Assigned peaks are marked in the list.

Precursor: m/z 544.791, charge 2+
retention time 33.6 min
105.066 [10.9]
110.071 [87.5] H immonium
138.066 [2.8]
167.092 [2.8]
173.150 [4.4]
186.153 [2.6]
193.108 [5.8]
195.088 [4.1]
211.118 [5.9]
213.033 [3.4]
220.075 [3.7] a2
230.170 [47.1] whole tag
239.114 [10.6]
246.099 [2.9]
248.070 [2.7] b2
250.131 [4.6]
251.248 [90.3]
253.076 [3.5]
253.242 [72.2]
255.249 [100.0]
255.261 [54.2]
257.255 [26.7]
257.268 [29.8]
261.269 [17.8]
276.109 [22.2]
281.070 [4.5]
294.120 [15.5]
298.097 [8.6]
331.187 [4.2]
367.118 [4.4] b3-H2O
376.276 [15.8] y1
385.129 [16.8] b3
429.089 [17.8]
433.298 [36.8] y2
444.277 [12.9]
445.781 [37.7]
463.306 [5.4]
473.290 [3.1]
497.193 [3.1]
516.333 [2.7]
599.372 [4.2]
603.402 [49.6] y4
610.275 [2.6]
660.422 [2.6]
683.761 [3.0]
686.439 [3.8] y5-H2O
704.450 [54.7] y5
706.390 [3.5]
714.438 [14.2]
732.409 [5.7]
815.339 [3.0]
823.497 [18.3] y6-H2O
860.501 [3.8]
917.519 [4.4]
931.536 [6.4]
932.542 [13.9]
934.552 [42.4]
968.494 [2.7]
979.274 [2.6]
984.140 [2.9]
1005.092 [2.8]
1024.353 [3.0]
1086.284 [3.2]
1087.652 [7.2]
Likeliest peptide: SC[+57.0215]HTGLGK[+229.1629] (98%)
Mods: carbamidomethylation on C2 and a TMT 6/10/11-plex tag on K8
Chemical formula: C42[13C]4H78N13[15N]O14S
Monoisotopic mass: 1087.5647 Da
Bond coverage: 5 of 7
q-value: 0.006
Species: Cyprinodon variegatus
Precursor neutral mass: 1087.567 Da
Order not shown by the fragments: S1-C2, G5-L6

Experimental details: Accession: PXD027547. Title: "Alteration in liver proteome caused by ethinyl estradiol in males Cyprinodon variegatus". Origin (species): Cyprinodon variegatus. Experimental condition: run type: fraction series; material: liver; sex: male; TMT mix: 5 ethinyl estradiol 100 ng/L pools and 5 solvent control (DMSO) pools; time: 7 days exposure. Protein digestion was performed with trypsin. The instrument was LTQ Orbitrap Elite.